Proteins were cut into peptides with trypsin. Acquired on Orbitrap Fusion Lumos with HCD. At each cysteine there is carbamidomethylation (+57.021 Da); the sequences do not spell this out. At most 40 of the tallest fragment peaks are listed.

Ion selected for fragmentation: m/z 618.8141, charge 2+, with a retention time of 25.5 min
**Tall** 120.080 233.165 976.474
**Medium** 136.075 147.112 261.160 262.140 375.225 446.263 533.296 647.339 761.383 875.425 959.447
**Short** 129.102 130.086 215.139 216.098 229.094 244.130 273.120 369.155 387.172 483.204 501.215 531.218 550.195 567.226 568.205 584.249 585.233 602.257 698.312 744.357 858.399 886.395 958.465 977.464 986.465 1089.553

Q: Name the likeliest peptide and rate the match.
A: FLTNNNSAIDK [very strong, 99%]

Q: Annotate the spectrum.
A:
y1 147.112
y2 262.140
y3 375.225
y4 446.263
y5 533.296
y6 647.339
y7 761.383
y8 875.425
y9 976.474
y10 1089.553
b2 261.160
y1-H2O 129.102
y1-NH3 130.086
y2-H2O 244.130
y7-NH3 744.357
y8-NH3 858.399
y9-NH3 959.447
b9-NH3 958.465
a2 233.165
internal LT 215.139
internal TN 216.098
internal NN 229.094
internal NSA 273.120
immonium F 120.080

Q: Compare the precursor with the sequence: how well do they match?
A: The error is -0.8 ppm relative to the theoretical m/z of 618.8146.